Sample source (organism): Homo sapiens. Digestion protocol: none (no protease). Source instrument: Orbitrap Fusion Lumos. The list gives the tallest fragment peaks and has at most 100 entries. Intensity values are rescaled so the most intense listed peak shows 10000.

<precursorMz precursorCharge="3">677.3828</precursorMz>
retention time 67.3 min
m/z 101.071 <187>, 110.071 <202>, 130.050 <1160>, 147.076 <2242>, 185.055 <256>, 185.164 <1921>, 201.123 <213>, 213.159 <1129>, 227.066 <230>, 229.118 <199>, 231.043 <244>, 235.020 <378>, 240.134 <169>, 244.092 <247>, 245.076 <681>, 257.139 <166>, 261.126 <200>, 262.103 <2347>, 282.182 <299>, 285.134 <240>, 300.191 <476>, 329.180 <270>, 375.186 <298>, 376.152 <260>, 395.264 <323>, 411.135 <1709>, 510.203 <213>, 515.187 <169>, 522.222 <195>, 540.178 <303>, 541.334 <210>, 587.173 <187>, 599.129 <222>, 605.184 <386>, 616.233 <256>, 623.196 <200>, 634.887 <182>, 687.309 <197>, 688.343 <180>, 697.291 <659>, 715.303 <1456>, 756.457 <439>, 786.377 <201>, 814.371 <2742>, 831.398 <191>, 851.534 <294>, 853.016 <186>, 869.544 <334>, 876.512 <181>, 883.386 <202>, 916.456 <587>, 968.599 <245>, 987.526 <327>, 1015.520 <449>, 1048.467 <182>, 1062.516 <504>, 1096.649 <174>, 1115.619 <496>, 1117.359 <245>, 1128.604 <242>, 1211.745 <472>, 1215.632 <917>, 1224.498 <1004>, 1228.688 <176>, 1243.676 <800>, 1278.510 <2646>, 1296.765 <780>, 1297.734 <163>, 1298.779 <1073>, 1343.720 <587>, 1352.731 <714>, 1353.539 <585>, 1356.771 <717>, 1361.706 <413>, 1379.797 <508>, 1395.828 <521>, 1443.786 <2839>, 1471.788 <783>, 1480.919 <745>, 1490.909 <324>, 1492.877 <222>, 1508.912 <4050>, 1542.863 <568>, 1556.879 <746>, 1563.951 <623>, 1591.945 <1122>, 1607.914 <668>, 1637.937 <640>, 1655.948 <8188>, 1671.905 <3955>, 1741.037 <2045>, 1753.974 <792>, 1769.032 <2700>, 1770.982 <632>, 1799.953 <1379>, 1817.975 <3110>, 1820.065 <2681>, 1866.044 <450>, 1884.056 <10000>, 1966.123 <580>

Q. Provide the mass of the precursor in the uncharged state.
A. 2029.127 Da, from (m/z − 1.00728) × 3.

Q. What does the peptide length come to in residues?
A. 18 residues long.

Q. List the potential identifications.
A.
- LVSIQKSIVSRSPIM(+15.99)IDQ (confidence 99%)

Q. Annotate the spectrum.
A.
147.076,y1
262.103,y2
375.186,y3
522.222,y4
1062.516,y9
1361.706,y12
1817.975,y16
213.159,b2
300.191,b3
541.334,b5
756.457,b7
869.544,b8
1211.745,b11
1298.779,b12
1395.828,b13
1508.912,b14
1655.948,b15
1769.032,b16
1884.056,b17
130.050,y1-NH3
244.092,y2-H2O
245.076,y2-NH3
1471.788,y13-H2O
1753.974,y16-CH4SO
1799.953,y16-H2O
282.182,b3-H2O
395.264,b4-H2O
851.534,b8-H2O
1490.909,b14-H2O
1591.945,b15-CH4SO
1637.937,b15-H2O
876.512,b16-NH3^2
1820.065,b17-CH4SO
1866.044,b17-H2O
185.164,a2
1480.919,a14
1741.037,a16
201.123,int. SI
229.118,int. ID
261.126,int. IM(+15.99)
329.180,int. SIQ
376.152,int. M(+15.99)ID
101.071,immonium Q

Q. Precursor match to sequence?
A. m/z (calc) = 677.3820; error = +1.2 ppm.